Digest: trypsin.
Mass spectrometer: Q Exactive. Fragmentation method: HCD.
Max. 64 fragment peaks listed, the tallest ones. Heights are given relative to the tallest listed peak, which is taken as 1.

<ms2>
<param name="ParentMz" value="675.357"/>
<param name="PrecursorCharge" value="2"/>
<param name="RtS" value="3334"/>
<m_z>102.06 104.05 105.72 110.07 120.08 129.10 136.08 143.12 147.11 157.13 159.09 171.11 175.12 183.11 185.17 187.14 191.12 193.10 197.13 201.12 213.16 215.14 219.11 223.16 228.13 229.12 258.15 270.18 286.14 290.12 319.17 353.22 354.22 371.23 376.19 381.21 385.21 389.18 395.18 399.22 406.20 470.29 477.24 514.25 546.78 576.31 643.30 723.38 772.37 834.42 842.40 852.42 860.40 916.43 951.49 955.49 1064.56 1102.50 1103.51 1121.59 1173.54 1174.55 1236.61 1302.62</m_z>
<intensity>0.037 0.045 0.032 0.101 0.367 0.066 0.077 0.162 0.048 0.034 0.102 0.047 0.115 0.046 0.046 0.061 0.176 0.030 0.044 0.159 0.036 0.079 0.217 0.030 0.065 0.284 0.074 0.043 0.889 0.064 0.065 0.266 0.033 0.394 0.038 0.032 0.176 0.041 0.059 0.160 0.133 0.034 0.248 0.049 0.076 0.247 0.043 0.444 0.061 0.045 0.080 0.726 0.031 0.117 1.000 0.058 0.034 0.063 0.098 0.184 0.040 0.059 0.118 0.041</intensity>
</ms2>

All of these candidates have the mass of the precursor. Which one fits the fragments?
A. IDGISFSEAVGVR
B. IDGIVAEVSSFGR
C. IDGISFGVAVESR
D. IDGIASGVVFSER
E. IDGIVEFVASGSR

Option E, IDGIVEFVASGSR. Matched b and y fragment ions: 8 for A, 9 for B, 8 for C, 8 for D and 13 for E.

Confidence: high, 99%
Peak labels:
E immonium	102.06
F immonium	120.08
internal GI-28	143.12
internal GI	171.11
y1	175.12
internal IV-28	185.17
a2	201.12
internal IV	213.16
b2	229.12
a3	258.15
internal GIV	270.18
b3	286.14
y3	319.17
a4	371.23
internal VEF	376.19
b4-18	381.21
internal DGIV	385.21
y4-17	389.18
b4	399.22
y4	406.20
y5	477.24
y6	576.31
y7	723.38
y8	852.42
y9	951.49
y11	1121.59
y12	1236.61
Likely co-fragmented peptide: FAITGMVQAWGSPAHYER (3+, m/z 674.33): b2 219.11, y6 772.37, y8 916.43, y9 1102.50, y10 1173.54